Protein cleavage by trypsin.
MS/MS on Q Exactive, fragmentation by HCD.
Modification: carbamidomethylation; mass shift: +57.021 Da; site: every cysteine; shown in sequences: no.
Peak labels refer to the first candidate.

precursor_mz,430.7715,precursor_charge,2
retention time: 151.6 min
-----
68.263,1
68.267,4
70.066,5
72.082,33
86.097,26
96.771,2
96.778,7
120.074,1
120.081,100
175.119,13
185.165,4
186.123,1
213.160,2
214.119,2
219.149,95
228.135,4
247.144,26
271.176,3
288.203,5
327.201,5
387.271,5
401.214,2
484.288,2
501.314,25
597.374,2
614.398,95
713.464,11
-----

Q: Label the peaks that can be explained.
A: 72.082 (imm. V); 86.097 (imm. L/I); 120.081 (imm. F); 175.119 (y1); 185.165 (int. VL-CO); 186.123 (int. NV-CO); 213.160 (int. VL); 214.119 (int. NV); 219.149 (a2); 228.135 (int. LN); 247.144 (b2); 271.176 (y2-NH3); 288.203 (y2); 327.201 (int. VLN); 387.271 (y3); 484.288 (y4-NH3); 501.314 (y4); 597.374 (y5-NH3); 614.398 (y5); 713.464 (y6)

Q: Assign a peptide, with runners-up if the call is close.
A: FVLNVLR
Assignment confidence: near certain

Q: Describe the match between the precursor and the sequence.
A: m/z calculated: 430.7713. Resulting error: +0.6 ppm.

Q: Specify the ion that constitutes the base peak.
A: That's imm. F at m/z 120.081, in other words the immonium ion of phenylalanine.